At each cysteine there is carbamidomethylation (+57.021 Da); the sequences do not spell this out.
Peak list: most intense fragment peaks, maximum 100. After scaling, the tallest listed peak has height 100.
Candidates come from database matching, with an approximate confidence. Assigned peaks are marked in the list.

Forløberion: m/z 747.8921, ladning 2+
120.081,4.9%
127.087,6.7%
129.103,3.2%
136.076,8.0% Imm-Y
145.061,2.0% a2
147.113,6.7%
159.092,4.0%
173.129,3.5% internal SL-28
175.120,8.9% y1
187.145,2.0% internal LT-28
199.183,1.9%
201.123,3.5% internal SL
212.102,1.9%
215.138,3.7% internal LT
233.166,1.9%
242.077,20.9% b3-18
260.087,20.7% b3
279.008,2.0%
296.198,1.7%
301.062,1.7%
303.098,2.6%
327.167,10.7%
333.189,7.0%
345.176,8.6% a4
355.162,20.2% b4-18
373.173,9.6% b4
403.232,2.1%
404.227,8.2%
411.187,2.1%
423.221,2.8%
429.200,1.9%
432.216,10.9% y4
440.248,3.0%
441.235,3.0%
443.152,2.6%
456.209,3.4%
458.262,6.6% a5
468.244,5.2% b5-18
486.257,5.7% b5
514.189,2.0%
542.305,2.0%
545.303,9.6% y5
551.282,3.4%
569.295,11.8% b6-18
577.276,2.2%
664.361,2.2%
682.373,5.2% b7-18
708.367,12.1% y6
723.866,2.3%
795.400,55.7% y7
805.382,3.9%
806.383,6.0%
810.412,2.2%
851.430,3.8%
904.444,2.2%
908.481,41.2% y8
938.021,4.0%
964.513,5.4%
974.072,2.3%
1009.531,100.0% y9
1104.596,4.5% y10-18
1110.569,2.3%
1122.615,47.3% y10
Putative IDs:
* N[Deamidated]GSLLTLSYLGAER (almost certain)
Calculated monoisotopic mass: 1493.7726 Da
Backbone bonds with an ion: 9 of 13
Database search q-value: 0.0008
From protein: Enoyl-[acyl-carrier-protein] reductase [NADH] FabI (fabI, Q9ZFE4)
Protein positions: 141-154
Species: Pseudomonas aeruginosa
Neutral mass: 1493.770 Da
Residues the ladder does not order: N1-S3, G11-E13

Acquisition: The sample material stems from Pseudomonas aeruginosa BWHPSA046. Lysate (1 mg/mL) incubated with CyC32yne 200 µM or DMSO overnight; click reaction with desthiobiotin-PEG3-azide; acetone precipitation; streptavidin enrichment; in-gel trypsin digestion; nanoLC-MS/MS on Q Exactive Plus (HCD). Recorded for this sample: strain: PAO1; material: total cell lysate; extract: streptavidin enrichment of desthiobiotin-clicked proteins. Proteolysis: trypsin. The spectra were recorded on Q Exactive Plus. Multiply charged fragments may be listed at their singly charged m/z, since the data were charge-deconvoluted.